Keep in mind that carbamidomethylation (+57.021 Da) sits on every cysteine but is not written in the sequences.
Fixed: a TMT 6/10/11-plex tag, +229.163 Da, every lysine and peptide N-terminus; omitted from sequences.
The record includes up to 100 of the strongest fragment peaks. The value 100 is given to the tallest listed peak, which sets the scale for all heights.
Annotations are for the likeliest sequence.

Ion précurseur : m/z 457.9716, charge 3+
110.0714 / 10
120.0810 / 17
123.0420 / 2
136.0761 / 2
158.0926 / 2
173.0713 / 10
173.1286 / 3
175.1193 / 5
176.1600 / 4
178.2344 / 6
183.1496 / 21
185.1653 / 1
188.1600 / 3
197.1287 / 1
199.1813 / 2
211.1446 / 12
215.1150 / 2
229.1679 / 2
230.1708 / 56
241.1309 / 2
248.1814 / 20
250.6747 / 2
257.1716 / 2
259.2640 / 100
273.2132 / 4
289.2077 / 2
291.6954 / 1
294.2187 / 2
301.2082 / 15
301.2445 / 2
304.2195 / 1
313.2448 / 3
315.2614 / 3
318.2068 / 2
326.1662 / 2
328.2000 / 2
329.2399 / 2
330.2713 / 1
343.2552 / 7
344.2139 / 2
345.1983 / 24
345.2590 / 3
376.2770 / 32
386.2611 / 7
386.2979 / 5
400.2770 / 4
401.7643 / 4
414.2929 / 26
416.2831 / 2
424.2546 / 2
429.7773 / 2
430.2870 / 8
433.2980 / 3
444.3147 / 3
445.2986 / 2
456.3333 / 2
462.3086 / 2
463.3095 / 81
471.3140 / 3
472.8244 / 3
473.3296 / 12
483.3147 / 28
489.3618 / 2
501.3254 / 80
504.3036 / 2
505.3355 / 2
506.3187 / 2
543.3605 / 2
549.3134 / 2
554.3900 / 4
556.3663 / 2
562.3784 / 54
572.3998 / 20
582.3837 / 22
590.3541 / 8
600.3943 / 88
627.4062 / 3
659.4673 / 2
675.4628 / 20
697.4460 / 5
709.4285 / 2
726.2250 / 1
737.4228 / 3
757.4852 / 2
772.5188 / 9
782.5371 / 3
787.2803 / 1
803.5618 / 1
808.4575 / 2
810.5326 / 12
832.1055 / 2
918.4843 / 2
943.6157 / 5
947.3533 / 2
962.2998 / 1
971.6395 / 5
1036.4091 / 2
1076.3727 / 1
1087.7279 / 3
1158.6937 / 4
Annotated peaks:
m/z 376.2770: y1 +K
m/z 463.3095: y2 +S
m/z 562.3784: y3 +V
m/z 675.4628: y4 +L
m/z 772.5188: y5 +P
m/z 301.2082: b1 +A
m/z 414.2929: b2 +L
m/z 501.3254: b3 +S
m/z 600.3943: b4 +V
m/z 697.4460: b5 +P
m/z 810.5326: b6 +L
m/z 445.2986: y2-H2O
m/z 483.3147: b3-H2O
m/z 582.3837: b4-H2O
m/z 273.2132: a1
m/z 386.2979: a2
m/z 473.3296: a3
m/z 572.3998: a4
m/z 782.5371: a6
m/z 183.1496: int. PL-CO
m/z 197.1287: int. VP
m/z 211.1446: int. PL
m/z 230.1708: tag ion
Best hit: ALSVPLVSK
Assignment confidence: 99%
Calculated monoisotopic mass: 1370.8903 Da | Explained intensity: 62% | Cleavages seen: 8 of 8 | Taxon: Bacillus subtilis

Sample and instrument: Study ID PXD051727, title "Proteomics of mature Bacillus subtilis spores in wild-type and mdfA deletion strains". Organism: Bacillus subtilis PY79. The sample: strain: PY79; material: mature spores; extract: high pH reversed-phase peptide fraction; fraction: 7. Proteins were cut into peptides with trypsin. MS instrument: Orbitrap Fusion.